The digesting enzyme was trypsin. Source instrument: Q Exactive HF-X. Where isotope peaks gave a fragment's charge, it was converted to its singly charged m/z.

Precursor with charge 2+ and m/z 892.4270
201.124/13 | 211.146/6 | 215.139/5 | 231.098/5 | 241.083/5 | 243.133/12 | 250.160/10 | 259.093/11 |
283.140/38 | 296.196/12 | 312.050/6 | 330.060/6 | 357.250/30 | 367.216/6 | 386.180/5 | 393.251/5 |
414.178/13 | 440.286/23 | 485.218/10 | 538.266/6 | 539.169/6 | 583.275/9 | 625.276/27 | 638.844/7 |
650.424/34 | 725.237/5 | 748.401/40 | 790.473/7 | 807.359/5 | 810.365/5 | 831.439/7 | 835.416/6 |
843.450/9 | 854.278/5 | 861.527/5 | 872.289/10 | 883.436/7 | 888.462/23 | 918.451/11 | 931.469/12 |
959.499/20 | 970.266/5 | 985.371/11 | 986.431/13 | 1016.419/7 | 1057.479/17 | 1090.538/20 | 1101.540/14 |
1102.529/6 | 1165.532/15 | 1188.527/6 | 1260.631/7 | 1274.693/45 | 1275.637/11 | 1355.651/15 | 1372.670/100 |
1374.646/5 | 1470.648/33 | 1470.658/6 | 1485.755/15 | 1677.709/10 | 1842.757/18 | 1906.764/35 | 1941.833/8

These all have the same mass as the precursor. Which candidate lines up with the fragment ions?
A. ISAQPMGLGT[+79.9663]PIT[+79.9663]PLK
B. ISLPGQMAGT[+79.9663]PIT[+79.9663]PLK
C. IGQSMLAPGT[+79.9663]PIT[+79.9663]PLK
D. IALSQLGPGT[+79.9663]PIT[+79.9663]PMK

Result: B, ISLPGQMAGT[+79.9663]PIT[+79.9663]PLK.

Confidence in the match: confident
Ion assignments:
- b2, 201.12
- internal LP, 211.15
- internal PGQ, 283.14
- b3-H2O, 296.20
- y3, 357.25
- b4-H2O, 393.25
- internal PGQM, 414.18
- y4-H3PO4, 440.29
- internal PGQMA, 485.22
- y4, 538.27
- y6-H3PO4, 650.42
- y6, 748.40
- y7-H3PO4, 831.44
- prec-H3PO4++, 843.45
- prec-H2O++, 883.44
- y8-H3PO4, 888.46
- y9-H3PO4, 959.50
- y8, 986.43
- y9, 1057.48
- y10-H3PO4, 1090.54
- y10, 1188.53
- y12-H3PO4, 1275.64
- y13-H3PO4, 1372.67
- y13, 1470.65
- y14-H3PO4, 1485.76